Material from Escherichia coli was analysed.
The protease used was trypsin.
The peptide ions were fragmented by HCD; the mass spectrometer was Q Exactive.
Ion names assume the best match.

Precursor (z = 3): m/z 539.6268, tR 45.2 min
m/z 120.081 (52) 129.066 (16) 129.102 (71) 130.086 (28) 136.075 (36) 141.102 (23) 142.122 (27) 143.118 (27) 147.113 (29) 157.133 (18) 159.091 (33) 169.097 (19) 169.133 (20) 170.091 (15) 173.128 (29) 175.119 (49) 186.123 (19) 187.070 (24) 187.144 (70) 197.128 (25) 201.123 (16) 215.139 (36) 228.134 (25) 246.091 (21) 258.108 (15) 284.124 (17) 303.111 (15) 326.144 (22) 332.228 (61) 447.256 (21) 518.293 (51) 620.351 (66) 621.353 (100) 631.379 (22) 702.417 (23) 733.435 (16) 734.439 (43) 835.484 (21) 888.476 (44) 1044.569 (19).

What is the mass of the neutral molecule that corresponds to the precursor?
1615.859 Da, from (m/z − 1.00728) × 3.

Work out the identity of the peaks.
129.102 → y1-H2O
130.086 → y1-NH3
147.113 → y1
187.144 → a2
197.128 → b2-H2O
215.139 → b2
258.108 → int GEA
303.111 → int NMG
332.228 → y2
447.256 → y3
518.293 → y4
631.379 → y5
702.417 → y6
888.476 → y8
1044.569 → y10

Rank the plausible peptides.
ITLNMGVGEAIADK[Carbamidomethyl]K
How sure: very likely, 90%

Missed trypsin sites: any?
No, none.